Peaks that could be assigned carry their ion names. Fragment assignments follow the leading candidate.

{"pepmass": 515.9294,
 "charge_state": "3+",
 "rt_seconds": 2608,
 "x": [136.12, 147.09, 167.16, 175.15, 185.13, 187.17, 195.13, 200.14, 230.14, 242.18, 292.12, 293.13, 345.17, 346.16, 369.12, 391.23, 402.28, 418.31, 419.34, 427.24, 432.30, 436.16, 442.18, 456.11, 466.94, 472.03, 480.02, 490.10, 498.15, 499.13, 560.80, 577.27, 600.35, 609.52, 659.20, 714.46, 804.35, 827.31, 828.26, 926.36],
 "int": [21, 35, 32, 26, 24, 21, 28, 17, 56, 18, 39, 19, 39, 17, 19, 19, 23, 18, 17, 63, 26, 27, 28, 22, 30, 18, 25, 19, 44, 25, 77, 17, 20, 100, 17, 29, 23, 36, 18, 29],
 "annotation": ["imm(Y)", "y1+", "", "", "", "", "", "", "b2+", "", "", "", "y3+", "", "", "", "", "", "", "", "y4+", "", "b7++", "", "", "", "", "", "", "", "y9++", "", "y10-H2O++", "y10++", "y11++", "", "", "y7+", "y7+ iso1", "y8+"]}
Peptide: TQVPH[Carbamidomethyl]VYTMSPTK
Reliability: 0.85
Competing matches: none found
Formula: C68H108N18O21S
Monoisotopic mass: 1544.7657 Da
Matched intensity: 43%
Cleavages seen: 9 of 12

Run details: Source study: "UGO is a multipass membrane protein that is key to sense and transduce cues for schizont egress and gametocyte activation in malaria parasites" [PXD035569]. Organism: Plasmodium berghei ANKA. The study examines how the guanylyl cyclase GCα is regulated in Plasmodium berghei, identifying membrane cofactors UGO and SLF needed for schizont egress and gametocyte stimulation. Co-immunoprecipitations from purified gametocytes were analysed by mass spectrometry to find GCα interaction partners. Recorded for this sample: strain: ANKA; material: purified gametocytes; extract: co-immunoprecipitation, on-bead trypsin digest. Proteolytic enzyme: trypsin. MS instrument: Orbitrap Fusion Lumos. Fragment tolerance: 0.5 m/z.